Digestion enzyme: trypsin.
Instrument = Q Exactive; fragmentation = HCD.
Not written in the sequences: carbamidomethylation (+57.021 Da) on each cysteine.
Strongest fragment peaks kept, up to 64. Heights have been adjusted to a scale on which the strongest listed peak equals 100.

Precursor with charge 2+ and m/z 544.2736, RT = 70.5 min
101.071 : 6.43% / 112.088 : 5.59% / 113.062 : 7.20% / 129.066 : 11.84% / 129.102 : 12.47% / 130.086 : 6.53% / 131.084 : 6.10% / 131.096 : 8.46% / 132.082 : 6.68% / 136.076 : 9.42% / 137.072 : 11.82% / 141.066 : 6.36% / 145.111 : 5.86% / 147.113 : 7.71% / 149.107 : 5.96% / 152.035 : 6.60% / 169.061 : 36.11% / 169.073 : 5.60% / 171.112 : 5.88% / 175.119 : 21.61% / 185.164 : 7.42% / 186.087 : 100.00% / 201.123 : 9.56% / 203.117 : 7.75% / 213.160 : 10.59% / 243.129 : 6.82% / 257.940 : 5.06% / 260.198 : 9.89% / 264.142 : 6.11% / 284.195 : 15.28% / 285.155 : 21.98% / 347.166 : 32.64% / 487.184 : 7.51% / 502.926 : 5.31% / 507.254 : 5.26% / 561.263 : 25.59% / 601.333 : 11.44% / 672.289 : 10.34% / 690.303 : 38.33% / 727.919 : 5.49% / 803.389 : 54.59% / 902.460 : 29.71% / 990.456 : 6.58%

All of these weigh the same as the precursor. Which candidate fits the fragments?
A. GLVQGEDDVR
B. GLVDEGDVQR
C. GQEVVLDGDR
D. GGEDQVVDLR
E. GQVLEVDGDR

E (GQVLEVDGDR).

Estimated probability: 0.99
Peak labels: 175.119 = y1; 347.166 = y3; 561.263 = y5; 690.303 = y6; 803.389 = y7; 902.460 = y8; 186.087 = b2; 285.155 = b3; 672.289 = y6-18; 507.254 = y9-17^2+; 169.061 = b2-17; 185.164 = int VL-28; 213.160 = int VL; 101.071 = imm(Q); 112.088 = imm(R-17)